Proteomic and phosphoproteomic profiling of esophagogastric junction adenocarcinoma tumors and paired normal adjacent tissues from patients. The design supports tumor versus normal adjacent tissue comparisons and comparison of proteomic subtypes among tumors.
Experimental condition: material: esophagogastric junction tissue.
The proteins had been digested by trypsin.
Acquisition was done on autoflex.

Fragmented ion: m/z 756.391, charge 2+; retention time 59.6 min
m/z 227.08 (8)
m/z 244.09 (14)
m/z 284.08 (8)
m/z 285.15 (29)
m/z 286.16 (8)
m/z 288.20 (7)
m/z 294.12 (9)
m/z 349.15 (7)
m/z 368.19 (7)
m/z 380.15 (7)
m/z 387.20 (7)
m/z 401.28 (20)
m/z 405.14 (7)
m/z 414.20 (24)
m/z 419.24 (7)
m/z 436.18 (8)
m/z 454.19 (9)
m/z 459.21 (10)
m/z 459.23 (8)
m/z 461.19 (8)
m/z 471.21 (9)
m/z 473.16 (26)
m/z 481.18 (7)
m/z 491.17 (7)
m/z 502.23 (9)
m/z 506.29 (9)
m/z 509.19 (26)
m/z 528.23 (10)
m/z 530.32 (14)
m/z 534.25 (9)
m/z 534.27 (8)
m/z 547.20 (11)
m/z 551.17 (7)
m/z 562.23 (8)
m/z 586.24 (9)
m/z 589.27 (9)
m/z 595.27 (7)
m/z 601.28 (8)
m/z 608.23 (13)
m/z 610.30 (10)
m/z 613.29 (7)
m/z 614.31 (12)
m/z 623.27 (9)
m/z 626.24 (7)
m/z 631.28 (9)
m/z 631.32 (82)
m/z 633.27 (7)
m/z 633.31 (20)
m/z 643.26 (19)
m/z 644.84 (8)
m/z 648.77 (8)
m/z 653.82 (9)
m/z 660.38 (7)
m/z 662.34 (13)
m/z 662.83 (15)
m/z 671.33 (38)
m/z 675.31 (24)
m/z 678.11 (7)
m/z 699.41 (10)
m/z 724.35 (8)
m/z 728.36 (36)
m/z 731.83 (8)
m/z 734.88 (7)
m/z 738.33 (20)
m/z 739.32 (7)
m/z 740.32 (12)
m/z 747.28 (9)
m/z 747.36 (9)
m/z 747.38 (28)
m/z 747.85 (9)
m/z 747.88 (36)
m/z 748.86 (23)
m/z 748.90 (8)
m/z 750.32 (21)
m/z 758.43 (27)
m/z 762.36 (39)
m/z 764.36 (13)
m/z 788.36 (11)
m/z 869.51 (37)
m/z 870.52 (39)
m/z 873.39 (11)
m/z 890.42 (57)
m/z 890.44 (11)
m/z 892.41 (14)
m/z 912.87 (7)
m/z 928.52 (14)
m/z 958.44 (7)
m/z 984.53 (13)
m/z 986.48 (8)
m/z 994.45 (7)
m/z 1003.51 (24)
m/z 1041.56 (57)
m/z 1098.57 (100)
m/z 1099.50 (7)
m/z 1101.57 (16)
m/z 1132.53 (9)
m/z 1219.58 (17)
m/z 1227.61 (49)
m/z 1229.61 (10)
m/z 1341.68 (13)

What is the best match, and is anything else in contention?
GINEGGDLPEELLR (almost certain, 99%)

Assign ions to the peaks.
* 1098.57 = y10
* 1041.56 = y9
* 1227.61 = y11
* 870.52 = y7 isotope
* 671.33 = y12^2+
* 869.51 = y7
* 747.88 = precursor-NH3^2+
* 285.15 = b3
* 747.38 = precursor-H2O^2+
* 414.20 = b4
* 738.33 = b8-H2O
* 401.28 = y3
* 643.26 = b7
* 662.83 = y12-NH3^2+
* 244.09 = EGG internal
* 530.32 = y4
* 984.53 = y8
* 1341.68 = y12
* 662.34 = y12-H2O^2+
* 614.31 = y11^2+
* 528.23 = b6
* 471.21 = b5
* 454.19 = b5-NH3
* 626.24 = b7-NH3
* 739.32 = b8-NH3
* 288.20 = y2